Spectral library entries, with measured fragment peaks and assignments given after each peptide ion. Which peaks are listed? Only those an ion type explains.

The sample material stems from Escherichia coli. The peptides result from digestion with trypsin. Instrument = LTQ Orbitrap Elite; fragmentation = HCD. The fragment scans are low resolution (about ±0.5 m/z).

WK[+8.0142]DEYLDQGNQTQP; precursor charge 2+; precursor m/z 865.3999
116.07 / 871 y1
136.08 / 346 Imm-Y
226.12 / 745 y2-H2O
227.10 / 999 y2-NH3
244.13 / 205 y2
306.17 / 512 b2-NH3
323.20 / 270 b2
328.15 / 129 y3-NH3
345.18 / 132 y3
438.23 / 176 b3
567.27 / 209 b4
629.29 / 157 b10 2+
693.29 / 256 b11 2+
702.31 / 151 a5
730.30 / 307 b5
743.81 / 150 b12 2+
772.30 / 120 y7
826.35 / 179 b6-NH3
843.37 / 397 b6
958.38 / 401 b7
1086.42 / 269 b8
1143.43 / 127 b9
1257.44 / 237 b10
1385.47 / 115 b11
1486.50 / 134 b12
Chance of being right: 99%